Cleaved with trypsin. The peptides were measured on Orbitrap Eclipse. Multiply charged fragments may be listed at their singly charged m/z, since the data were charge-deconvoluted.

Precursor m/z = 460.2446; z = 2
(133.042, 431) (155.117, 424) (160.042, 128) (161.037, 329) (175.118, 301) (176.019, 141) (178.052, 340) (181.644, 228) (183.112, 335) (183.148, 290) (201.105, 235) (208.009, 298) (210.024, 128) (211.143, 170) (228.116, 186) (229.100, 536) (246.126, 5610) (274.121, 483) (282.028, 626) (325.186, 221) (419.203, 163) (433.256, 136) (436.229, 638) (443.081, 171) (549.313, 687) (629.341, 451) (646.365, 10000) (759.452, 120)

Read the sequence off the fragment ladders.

The 2+ precursor at m/z 460.2446 corresponds to a neutral mass of 918.475 Da.

y ions: C-terminus first, starting mass water plus a proton (19.018):
y1 175.118: +156.100 = R
y3 436.229: +261.111 = a gap, perhaps F + N
y4 549.313: +113.084 = L/I
y5 646.365: +97.052 = P
y6 759.452: +113.087 = L/I
What remains between the final y ion and the whole peptide (MH+)? 160.03 = C(+57.02)

The steps fix C(+57.02)LPL{261.111}R, where a mass stands for residues that they leave open. Any L could be I.

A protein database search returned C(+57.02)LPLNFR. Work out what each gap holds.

261.111 = NF (calculated 261.111)
Total: 918.475 Da calculated, 918.475 Da from the precursor.

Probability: 0.99
Fragment matches: {"646.365": "y5", "246.126": "a2", "549.313": "y4", "436.229": "y3", "274.121": "b2", "629.341": "y5-NH3", "133.042": "a1", "175.118": "y1", "183.148": "int. LP-CO", "325.186": "int. PLN", "211.143": "int. LP", "419.203": "y3-NH3", "759.452": "y6"}